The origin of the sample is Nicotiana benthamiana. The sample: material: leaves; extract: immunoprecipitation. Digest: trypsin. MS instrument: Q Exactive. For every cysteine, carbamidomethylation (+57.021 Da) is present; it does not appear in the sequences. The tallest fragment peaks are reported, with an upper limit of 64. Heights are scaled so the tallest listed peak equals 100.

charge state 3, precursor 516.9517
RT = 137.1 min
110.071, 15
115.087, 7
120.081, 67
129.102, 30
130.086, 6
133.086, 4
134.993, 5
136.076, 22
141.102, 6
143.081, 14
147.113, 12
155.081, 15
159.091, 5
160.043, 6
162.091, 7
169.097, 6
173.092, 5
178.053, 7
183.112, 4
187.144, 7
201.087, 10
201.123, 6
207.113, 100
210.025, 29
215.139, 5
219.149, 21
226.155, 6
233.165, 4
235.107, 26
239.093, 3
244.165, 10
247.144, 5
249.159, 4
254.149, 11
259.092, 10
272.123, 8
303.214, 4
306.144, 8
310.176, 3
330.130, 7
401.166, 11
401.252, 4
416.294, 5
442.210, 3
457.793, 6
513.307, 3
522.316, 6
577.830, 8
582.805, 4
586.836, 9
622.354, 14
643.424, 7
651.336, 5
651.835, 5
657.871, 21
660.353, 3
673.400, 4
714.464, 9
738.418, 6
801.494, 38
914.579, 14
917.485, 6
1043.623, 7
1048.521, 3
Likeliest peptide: SFAAEEISAQVLRK
Conf.: very strong, 99%
Molecular formula: C68H113N19O22; Backbone bonds with an ion: 11 of 13; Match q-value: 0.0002; Order not fixed by the main ion series: S1-F2, Q10-V11
What each peak is: int(AA-CO) = 115.087 | immonium F = 120.081 | y1-H2O = 129.102 | y1-NH3 = 130.086 | int(AA) = 143.081 | y1 = 147.113 | int(AE-CO) = 173.092 | int(IS-H2O) = 183.112 | int(AE) = 201.087 | int(IS) = 201.123 | a2 = 207.113 | b2 = 235.107 | int(EE) = 259.092 | int(AAE) = 272.123 | y2 = 303.214 | b3 = 306.144 | int(AEE) = 330.130 | int(AAEE) = 401.166 | y7++ = 401.252 | y3 = 416.294 | y8++ = 457.793 | y9-H2O++ = 513.307 | y9++ = 522.316 | y10-H2O++ = 577.830 | y10++ = 586.836 | y11++ = 622.354 | y5 = 643.424 | y12++ = 657.871 | y6 = 714.464 | y7 = 801.494 | y8 = 914.579 | y9 = 1043.623